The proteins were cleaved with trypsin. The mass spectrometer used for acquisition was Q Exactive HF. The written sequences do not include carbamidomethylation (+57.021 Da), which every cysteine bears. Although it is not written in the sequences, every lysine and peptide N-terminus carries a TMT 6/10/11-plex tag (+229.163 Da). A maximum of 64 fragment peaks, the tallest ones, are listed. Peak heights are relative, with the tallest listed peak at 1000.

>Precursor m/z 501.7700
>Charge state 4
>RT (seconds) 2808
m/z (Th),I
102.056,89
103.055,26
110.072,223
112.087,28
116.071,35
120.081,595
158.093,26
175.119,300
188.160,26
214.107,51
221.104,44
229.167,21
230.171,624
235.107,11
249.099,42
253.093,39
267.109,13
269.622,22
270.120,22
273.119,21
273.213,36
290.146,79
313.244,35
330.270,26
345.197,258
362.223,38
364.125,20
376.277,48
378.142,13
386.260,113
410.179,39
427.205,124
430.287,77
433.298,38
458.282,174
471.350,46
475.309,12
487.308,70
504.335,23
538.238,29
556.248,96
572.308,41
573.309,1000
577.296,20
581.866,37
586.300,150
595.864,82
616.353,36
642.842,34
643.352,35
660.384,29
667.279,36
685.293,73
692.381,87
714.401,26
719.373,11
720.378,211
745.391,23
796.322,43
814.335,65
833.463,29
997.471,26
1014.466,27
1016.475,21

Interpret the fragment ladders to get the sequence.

Since the precursor at m/z 501.7700 has charge 4+, its neutral mass is 2003.051 Da.

The y ions, taken from the C-terminus, build up from water plus a proton (19.018):
y1 175.119: +156.101 = R
y2 290.146: +115.027 = D
y3 427.205: +137.059 = H
y4 556.248: +129.043 = E
y5 685.293: +129.045 = E
y6 814.335: +129.042 = E
The whole peptide (MH+) lies 1189.72 above the last y ion, matching a stretch that the mass alone does not identify

b ladder, starting at 1.007 for a proton, read from the N-terminus:
b1 345.197: +344.190 = D with the terminal +229.16
b2 458.282: +113.085 = L/I
b3 573.309: +115.027 = D
b4 720.378: +147.069 = F
b5 833.463: +113.085 = L/I

b 833.463 plus y 814.335 differs from the neutral mass plus two protons by 357.27 = K(+229.16)

The peptide that matches is DIDFLKEEEHDR, with a calculated mass of 2003.037 Da. These steps cannot tell L from I.

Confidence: secure, 99%
Peaks accounted for: 102.056 imm(E) | 110.072 imm(H) | 112.087 imm(R-NH3) | 120.081 imm(F) | 158.093 y1-NH3 | 175.119 y1 | 214.107 y3 2+ | 230.171 intact tag | 249.099 int. EH-H2O | 253.093 int. HD | 267.109 int. EH | 269.622 y4-H2O 2+ | 273.119 y2-NH3 | 290.146 y2 | 345.197 b1 | 410.179 y3-NH3 | 427.205 y3 | 430.287 a2 | 458.282 b2 | 471.350 int. LK | 487.308 int. KE | 538.238 y4-H2O | 556.248 y4 | 572.308 b10 3+ | 573.309 b3 | 577.296 y7-H2O 2+ | 586.300 y7 2+ | 595.864 b6 2+ | 616.353 int. KEE | 642.842 y8 2+ | 660.384 b7 2+ | 667.279 y5-H2O | 685.293 y5 | 692.381 a4 | 720.378 b4 | 745.391 int. KEEE | 796.322 y6-H2O | 814.335 y6 | 833.463 b5